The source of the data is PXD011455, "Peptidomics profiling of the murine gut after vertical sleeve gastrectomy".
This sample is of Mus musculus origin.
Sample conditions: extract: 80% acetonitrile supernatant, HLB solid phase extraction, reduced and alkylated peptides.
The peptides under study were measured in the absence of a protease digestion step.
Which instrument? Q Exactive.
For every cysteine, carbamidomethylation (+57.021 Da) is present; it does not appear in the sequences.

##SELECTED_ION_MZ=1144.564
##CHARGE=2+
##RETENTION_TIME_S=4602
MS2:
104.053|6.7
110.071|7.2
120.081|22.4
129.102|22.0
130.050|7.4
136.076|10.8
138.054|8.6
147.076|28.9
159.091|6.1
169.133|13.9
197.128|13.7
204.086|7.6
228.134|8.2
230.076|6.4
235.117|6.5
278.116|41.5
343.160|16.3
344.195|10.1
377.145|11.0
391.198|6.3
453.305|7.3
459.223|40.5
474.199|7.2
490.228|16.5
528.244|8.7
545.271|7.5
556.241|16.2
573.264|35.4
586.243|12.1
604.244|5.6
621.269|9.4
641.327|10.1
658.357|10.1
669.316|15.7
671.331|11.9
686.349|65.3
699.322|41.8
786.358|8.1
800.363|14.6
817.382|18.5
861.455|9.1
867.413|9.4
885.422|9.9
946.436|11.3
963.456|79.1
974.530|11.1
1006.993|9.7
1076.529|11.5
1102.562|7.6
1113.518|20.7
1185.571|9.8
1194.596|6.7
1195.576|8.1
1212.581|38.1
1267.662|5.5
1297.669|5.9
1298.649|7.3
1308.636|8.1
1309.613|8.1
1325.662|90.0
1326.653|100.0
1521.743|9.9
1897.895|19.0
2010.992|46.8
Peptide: MGYPHISVNNVLPVFDNLMQ
Posterior probability: 0.99
Theoretical neutral mass: 2287.1129 Da | Share of listed intensity explained: 69% | Bonds covered: 10 of 19 | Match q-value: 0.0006 | Neutral mass: 2287.113 Da
Peaks accounted for:
147.076,y1
278.116,y2
391.198,y3
963.456,y8
1076.529,y9
586.243,b5
699.322,b6
786.358,b7
885.422,b8
1113.518,b10
1212.581,b11
1325.662,b12
1897.895,b17
2010.992,b18
130.050,y1-17
946.436,y8-17
867.413,b8-18
1308.636,b12-17
671.331,a6
1297.669,a12
169.133,int(PV-28)
197.128,int(PV)
228.134,int(NL)
230.076,int(DN)
235.117,int(PH)
343.160,int(DNL)
344.195,int(PVF)
377.145,int(FDN)
459.223,int(PVFD)
474.199,int(DNLM)
490.228,int(FDNL)
573.264,int(PVFDN)
686.349,int(PVFDNL)
104.053,M immonium
110.071,H immonium
120.081,F immonium
136.076,Y immonium